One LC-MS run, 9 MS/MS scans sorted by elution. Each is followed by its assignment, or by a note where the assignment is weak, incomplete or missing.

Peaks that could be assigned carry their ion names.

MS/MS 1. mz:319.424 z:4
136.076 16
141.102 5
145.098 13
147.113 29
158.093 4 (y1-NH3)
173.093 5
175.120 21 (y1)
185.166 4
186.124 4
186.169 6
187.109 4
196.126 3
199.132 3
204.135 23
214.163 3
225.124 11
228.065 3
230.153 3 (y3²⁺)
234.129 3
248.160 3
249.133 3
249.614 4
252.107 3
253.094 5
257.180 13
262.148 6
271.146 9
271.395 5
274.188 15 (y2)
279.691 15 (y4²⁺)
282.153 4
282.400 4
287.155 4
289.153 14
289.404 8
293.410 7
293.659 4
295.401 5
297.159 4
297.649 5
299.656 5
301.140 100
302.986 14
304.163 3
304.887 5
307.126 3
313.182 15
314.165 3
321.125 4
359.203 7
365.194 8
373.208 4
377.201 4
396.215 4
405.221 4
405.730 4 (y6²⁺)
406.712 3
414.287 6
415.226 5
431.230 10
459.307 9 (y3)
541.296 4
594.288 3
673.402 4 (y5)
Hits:
1. NNHVHDVK[Carbamidomethyl]VR (weak)
Measured neutral mass: 1273.667 Da

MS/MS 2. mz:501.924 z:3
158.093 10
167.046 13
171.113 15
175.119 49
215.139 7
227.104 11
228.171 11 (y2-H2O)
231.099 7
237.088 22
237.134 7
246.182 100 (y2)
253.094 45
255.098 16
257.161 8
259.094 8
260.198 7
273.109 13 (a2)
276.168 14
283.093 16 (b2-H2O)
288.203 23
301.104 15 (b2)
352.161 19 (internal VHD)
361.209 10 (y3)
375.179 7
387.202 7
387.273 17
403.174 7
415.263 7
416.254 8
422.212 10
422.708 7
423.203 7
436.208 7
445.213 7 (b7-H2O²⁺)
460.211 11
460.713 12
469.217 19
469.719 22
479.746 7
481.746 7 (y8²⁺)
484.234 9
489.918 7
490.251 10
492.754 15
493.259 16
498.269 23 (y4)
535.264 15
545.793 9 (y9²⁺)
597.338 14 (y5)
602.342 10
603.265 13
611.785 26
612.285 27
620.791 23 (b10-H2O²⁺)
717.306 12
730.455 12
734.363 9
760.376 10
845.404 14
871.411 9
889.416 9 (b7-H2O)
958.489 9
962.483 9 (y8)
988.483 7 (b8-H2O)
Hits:
1. [Acetyl]-EEIKNNHVHDVK (moderate)
Measured neutral mass: 1502.750 Da

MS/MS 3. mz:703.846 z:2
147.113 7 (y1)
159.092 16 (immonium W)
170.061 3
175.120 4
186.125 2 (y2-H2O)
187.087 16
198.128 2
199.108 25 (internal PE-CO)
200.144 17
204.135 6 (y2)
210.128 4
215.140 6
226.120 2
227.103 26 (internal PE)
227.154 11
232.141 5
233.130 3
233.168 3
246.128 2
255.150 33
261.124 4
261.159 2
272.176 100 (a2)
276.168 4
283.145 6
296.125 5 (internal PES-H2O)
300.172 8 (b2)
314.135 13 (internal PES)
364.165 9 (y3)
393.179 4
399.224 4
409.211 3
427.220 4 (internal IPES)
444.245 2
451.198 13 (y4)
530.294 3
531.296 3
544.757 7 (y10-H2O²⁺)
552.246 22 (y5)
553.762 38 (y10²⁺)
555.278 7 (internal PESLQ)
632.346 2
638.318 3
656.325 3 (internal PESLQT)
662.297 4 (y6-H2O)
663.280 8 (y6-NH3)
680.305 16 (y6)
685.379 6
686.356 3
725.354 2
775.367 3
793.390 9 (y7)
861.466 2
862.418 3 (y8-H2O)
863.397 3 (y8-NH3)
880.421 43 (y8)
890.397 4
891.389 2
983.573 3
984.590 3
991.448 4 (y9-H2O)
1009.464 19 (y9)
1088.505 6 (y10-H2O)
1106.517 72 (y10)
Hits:
1. WIPESLQTSC[Carbamidomethyl]GK with an M+1 precursor (very strong)
Formula: C61H96N16O20S
Backbone bonds with an ion: 10 of 11
Measured neutral mass: 1405.677 Da (M+1 peak)
Residues whose order the peaks leave open: W1-I2

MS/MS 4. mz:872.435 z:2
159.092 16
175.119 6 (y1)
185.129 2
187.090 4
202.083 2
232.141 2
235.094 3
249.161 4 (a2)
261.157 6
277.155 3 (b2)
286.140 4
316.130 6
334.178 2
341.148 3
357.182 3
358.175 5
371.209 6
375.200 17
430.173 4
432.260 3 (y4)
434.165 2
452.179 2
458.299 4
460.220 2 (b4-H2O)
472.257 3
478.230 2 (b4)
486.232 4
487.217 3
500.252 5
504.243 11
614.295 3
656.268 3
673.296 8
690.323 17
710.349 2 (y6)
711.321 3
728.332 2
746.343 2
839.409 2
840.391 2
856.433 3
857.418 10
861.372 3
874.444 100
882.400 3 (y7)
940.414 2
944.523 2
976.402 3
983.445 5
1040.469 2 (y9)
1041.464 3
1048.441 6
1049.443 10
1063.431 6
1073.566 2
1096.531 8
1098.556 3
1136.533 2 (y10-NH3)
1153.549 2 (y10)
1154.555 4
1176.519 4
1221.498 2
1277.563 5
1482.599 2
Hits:
1. LYNSILTGD[Carbamidomethyl]YDSAVR (very weak)
2. [Carbamidomethyl]-LYNSILTGDYDSAVR (very weak)
Too few site-determining ions to place the modification firmly.
Measured neutral mass: 1742.855 Da

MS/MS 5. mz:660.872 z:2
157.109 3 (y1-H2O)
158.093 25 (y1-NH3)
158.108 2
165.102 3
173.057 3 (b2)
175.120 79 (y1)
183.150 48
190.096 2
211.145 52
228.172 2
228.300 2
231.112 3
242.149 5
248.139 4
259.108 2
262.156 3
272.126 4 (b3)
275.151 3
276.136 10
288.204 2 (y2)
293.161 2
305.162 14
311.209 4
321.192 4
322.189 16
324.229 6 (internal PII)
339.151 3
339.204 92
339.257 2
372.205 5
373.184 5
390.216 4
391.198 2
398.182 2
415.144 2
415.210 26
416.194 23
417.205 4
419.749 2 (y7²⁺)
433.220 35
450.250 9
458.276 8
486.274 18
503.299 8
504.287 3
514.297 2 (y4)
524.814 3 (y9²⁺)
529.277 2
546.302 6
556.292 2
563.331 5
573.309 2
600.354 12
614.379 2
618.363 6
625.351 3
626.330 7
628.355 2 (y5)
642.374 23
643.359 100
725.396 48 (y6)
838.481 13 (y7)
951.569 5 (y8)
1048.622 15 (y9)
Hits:
1. DGVPIIPNPELR with an M+1 precursor (very strong)
Formula: C59H98N16O18
Backbone bonds with an ion: 9 of 11
Measured neutral mass: 1319.729 Da (M+1 peak)
Residues whose order the peaks leave open: D1-G2, P9-E10

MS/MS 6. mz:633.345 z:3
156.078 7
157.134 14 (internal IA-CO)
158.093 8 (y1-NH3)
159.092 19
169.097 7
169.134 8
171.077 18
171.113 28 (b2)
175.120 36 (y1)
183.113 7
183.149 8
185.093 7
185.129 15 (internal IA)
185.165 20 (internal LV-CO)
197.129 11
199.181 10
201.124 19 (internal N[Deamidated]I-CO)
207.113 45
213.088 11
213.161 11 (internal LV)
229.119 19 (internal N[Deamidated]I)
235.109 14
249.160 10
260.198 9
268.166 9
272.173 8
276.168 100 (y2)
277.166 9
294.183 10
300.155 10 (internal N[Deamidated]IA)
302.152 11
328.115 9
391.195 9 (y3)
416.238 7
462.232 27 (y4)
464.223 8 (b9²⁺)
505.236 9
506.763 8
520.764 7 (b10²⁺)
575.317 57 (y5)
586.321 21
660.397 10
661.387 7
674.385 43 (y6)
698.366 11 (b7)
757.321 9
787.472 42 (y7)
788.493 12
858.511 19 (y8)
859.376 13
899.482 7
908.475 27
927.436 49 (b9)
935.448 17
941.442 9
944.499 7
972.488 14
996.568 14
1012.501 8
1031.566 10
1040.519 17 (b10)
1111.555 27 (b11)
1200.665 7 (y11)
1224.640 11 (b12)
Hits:
1. VAAFTHANN[Deamidated]IALVIADTR (weak)
2. VAAFTHAN[Deamidated]NIALVIADTR (very weak)
Too few site-determining ions to place the modification firmly.
Measured neutral mass: 1897.013 Da

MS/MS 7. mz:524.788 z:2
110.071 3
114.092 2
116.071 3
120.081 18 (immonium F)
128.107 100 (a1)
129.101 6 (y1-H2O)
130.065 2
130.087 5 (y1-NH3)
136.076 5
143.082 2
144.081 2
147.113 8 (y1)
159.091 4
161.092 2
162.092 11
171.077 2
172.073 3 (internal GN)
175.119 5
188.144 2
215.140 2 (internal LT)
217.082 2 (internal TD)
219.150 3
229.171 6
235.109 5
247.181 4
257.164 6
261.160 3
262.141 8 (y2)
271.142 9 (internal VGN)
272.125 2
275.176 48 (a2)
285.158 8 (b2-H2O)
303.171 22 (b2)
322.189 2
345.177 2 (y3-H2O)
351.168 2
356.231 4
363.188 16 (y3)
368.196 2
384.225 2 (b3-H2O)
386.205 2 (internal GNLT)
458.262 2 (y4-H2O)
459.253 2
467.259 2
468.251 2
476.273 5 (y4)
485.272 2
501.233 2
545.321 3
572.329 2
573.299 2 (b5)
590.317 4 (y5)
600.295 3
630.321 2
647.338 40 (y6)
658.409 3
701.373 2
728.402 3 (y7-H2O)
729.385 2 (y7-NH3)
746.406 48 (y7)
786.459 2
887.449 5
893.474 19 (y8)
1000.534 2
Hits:
1. [Acetyl]-IFVGNLTDK (moderate)
Measured neutral mass: 1047.561 Da

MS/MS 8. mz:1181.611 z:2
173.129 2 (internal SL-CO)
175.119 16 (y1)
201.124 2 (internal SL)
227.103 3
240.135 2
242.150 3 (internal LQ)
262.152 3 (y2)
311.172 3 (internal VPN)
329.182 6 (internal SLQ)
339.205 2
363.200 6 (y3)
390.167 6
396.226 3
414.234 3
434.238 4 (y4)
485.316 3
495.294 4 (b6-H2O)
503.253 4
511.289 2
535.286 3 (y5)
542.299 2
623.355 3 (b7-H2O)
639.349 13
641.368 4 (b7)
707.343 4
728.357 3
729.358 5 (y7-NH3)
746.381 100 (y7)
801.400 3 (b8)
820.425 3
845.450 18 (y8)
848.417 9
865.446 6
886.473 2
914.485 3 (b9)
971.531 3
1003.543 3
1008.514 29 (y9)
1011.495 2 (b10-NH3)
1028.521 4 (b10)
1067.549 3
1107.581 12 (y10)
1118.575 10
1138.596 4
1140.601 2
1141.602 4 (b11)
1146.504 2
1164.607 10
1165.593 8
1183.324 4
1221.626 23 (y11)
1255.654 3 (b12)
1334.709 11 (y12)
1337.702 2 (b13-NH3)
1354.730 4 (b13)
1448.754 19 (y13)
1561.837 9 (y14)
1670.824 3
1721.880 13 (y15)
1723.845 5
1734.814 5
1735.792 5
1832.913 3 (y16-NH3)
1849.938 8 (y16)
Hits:
1. VGVGSLQC[Carbamidomethyl]LNLNVYVPNTATSR (very strong)
Formula: C101H168N30O33S
Backbone bonds with an ion: 15 of 21
Measured neutral mass: 2361.207 Da
Termini: one end was not made by the enzyme
Residues whose order the peaks leave open: V1-L6, P16-N17

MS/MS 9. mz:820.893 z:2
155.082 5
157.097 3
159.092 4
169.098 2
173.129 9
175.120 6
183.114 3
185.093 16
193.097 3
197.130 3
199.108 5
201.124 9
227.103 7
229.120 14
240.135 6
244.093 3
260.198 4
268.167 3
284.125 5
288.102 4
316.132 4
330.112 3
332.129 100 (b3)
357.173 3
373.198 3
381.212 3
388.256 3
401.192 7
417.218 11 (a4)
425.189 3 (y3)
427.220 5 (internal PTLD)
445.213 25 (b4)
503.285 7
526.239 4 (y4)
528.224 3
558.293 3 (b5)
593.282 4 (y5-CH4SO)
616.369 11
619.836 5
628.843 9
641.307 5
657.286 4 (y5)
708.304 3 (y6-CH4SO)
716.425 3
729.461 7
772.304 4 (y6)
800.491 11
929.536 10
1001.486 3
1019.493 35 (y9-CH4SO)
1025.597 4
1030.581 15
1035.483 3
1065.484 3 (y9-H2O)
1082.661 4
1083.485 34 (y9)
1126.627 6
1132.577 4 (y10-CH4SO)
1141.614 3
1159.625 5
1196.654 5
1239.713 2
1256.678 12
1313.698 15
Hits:
1. [Acetyl]-TGMLLPTLDMTMM[Oxidation]K (weak)
2. [Acetyl]-TGMLLPTLDMTM[Oxidation]MK (weak)
Too few site-determining ions to place the modification firmly.
Measured neutral mass: 1639.771 Da

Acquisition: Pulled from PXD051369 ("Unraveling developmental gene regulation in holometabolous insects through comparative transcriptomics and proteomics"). Species of origin: Bombyx mori. Recorded for this sample: material: whole animal; time: pupa, day 3 post-pupation; stage: pupa. Proteins were digested with trypsin. Tandem mass spectra were obtained on Orbitrap Exploris 480 by means of HCD fragmentation.